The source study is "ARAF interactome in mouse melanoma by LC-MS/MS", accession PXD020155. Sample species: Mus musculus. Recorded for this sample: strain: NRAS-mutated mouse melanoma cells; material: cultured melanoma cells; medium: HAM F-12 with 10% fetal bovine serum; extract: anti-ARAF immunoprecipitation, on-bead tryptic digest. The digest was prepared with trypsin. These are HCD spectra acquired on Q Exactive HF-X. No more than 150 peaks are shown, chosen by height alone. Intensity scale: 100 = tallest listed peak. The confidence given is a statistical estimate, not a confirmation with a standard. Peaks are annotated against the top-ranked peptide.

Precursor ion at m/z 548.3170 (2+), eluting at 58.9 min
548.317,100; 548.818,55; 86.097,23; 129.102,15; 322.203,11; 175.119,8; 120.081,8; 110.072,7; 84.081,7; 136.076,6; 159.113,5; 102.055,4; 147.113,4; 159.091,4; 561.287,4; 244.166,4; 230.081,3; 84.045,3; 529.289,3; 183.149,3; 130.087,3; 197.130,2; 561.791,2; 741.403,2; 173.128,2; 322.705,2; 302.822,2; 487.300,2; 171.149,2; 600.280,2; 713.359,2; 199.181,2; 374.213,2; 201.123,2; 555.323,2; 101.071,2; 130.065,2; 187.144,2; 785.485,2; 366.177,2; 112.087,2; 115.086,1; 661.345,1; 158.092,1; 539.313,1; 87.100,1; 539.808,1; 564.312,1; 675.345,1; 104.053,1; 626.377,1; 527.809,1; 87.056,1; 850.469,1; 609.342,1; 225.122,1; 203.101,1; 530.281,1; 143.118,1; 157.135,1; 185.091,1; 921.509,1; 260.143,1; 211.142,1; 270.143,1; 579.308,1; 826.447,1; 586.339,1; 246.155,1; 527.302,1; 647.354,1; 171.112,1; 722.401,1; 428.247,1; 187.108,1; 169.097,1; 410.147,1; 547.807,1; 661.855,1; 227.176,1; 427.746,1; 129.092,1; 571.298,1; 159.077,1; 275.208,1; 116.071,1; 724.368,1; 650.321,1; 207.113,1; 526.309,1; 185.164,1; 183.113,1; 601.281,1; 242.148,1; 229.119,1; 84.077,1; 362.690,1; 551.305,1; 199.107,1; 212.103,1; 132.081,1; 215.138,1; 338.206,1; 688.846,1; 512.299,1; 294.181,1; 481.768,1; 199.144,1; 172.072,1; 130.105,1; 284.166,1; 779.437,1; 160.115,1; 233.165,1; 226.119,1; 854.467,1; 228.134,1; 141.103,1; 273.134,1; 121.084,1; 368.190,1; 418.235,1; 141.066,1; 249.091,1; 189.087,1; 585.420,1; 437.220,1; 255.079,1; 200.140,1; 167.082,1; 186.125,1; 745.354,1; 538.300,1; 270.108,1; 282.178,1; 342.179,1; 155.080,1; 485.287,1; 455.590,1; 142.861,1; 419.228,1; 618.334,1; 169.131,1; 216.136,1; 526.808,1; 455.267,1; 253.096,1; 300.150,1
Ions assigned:
- 548.317: parent(2+)
- 548.818: parent(2+) iso1
- 86.097: Imm-L/I
- 322.203: y5(2+)
- 175.119: y1
- 84.045: a1
- 197.130: a2
- 741.403: y6-NH3
- 322.705: y5(2+) iso1
- 487.300: y4
- 374.213: y3
- 101.071: Imm-Q
- 112.087: Imm-R-NH3
- 158.092: y1-NH3
- 539.313: parent-H2O(2+)
- 87.100: Imm-L/I iso1
- 626.377: y5-NH3
- 850.469: b7
- 609.342: b5
- 225.122: b2
- 921.509: b8
- 246.155: y2
- 428.247: y7-NH3(2+) iso1
- 427.746: y7-NH3(2+)
- 207.113: b2-H2O
- 338.206: b3
- 854.467: y7-NH3
Ranking: {"(-17.03)-QLLDRLQAR": "99%"}
Molecular formula: C47H82N16O14
Intensity explained: 57%
Bonds covered: 7 of 8
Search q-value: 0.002
From protein: Surfeit locus protein 6 (Surf6, P70279)
Protein's organism: Mus musculus